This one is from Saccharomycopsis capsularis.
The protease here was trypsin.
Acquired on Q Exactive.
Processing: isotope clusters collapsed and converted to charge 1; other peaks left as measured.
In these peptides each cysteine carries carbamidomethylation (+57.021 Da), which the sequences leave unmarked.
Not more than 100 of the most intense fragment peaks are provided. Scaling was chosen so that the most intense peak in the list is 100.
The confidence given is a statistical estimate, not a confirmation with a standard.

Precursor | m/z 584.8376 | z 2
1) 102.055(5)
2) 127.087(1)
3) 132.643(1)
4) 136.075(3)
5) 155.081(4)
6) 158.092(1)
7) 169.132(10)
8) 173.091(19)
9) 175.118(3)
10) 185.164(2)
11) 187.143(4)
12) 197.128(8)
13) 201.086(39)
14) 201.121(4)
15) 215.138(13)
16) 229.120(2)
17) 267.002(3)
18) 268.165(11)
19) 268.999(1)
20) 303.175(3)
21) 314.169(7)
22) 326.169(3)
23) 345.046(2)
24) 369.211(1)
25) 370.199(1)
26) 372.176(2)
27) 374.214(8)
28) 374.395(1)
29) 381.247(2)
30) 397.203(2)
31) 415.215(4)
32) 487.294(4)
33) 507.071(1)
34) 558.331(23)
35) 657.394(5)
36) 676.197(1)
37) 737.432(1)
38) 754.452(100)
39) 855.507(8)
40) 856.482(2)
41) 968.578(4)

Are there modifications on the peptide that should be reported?
No reportable modification.

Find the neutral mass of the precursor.
1167.661 Da. Working: subtract the proton mass 1.00728 from the m/z, then multiply by 2.

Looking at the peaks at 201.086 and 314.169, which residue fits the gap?
For a gap of 113.083, the match is leucine or isoleucine (L/I), with residue mass 113.084.

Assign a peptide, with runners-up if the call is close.
1. AELTPVAIAAGR - confident, 99%

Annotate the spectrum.
y1 175.118
y3 303.175
y4 374.214
y5 487.294
y6 558.331
y7 657.394
y8 754.452
y9 855.507
y10 968.578
b2 201.086
b3 314.169
b4 415.215
y1-NH3 158.092
y8-NH3 737.432
y8-NH3++ 369.211
b4-H2O 397.203
a2 173.091
int. PV-CO 169.132
int. LT-CO 187.143
int. PV 197.128
int. LT 215.138
int. PVA 268.165
int. PVAI 381.247
E immonium 102.055

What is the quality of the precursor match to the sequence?
The calculated m/z comes out at 584.8379, for an error of -0.4 ppm.

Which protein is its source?
Glutathione reductase (DASC09_037590, A0AAV5QPT3, Saccharomycopsis crataegensis), residues 319 to 330.

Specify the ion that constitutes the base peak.
The ion y8 gives the peak at m/z 754.452; it corresponds to the last 8 residues (PVAIAAGR), charge 1+.

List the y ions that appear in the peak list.
y1, y3, y4, y5, y6, y7, y8, y9 and y10.